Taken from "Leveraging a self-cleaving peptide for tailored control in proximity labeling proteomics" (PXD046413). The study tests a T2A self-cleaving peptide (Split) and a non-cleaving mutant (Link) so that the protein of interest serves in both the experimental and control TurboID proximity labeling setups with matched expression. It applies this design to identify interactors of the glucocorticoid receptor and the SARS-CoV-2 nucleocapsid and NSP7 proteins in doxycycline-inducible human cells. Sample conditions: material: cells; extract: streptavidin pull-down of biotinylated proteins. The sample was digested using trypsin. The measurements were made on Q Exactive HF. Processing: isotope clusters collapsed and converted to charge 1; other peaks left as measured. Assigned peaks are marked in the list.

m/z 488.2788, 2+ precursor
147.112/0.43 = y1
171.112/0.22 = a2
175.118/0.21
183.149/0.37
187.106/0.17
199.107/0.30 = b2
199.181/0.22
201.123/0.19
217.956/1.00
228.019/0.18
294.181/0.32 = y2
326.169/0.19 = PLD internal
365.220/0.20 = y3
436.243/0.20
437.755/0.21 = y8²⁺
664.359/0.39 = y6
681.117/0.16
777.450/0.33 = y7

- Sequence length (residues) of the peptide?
  9 residues long.

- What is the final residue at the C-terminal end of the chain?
  Lysine, K.

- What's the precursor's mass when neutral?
  The neutral mass is 974.543 Da, from (m/z − 1.00728) × 2.

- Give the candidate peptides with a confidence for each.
  TPLDLAAFK [very high]

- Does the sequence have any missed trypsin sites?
  Missed sites: 0.

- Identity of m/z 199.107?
  That peak, m/z 199.107, is b2: the first 2 residues (TP), charge 1+.

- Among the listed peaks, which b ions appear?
  b2.

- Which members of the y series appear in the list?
  y1, y2, y3, y6, y7 and y8.